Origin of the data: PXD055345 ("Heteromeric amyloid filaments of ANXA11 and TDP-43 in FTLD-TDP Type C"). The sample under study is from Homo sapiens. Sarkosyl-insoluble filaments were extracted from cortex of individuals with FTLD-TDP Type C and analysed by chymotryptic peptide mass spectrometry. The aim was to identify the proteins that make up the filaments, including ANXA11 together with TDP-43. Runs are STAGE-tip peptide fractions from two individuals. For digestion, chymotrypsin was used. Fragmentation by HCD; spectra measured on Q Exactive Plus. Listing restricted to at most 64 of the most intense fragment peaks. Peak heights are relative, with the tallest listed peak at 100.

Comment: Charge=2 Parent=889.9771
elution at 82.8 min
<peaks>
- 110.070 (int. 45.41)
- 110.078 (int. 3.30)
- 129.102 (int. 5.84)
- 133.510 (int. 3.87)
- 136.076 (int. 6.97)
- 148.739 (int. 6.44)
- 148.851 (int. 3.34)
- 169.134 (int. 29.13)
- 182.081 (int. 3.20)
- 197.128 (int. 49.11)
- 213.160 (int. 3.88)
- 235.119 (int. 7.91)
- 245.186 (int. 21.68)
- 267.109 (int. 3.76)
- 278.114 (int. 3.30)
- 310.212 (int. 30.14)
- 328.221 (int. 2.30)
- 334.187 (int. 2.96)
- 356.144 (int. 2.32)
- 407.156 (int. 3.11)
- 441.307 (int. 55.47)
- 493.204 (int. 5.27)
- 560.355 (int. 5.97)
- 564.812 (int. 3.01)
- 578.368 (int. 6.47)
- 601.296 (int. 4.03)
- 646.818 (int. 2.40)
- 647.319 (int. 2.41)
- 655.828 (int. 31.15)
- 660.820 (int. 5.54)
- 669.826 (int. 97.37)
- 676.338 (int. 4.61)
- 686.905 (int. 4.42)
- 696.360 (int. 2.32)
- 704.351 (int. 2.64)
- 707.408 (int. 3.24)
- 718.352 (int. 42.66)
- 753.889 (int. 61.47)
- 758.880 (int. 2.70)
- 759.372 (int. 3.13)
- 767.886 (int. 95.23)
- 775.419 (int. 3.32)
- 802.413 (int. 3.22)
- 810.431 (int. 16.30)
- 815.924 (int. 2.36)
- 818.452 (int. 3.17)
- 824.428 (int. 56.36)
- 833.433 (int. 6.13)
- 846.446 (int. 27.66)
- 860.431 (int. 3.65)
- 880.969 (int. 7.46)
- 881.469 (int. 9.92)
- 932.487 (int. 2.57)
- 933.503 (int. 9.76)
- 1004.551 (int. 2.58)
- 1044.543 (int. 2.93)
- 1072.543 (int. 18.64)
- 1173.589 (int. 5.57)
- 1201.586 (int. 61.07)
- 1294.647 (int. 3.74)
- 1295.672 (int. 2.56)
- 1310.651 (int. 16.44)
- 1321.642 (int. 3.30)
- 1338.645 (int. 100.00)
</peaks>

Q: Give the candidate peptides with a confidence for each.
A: YNELRVAPEEHPVLL (99%)

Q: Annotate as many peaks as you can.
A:
- 245.186: y2 +LL
- 441.307: y4 +PV
- 578.368: y5 +H
- 707.408: y6 +E
- 933.503: y8 +PE
- 686.905: y12^2
- 278.114: b2 +YN
- 407.156: b3 +E
- 676.338: b5 +LR
- 846.446: b7 +VA
- 1072.543: b9 +PE
- 1201.586: b10 +E
- 601.296: b10^2
- 1338.645: b11 +H
- 669.826: b11^2
- 718.352: b12^2 +P
- 767.886: b13^2 +V
- 824.428: b14^2 +L
- 660.820: b11-H2O^2
- 758.880: b13-H2O^2
- 759.372: b13-NH3^2
- 818.452: a7
- 1044.543: a9
- 1173.589: a10
- 1310.651: a11
- 880.969: parent-H2O^2
- 881.469: parent-NH3^2
- 169.134: internal PV-CO
- 197.128: internal PV
- 213.160: internal VL
- 235.119: internal HP
- 267.109: internal EH
- 310.212: internal PVL
- 334.187: internal HPV
- 356.144: internal PEE
- 493.204: internal PEEH
- 110.070: H immonium
- 136.076: Y immonium

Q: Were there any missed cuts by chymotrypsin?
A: Uncut after Y1, L4 and L14; total 3.

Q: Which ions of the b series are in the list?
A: b2, b3, b5, b7, b9, b10, b11, b12, b13 and b14.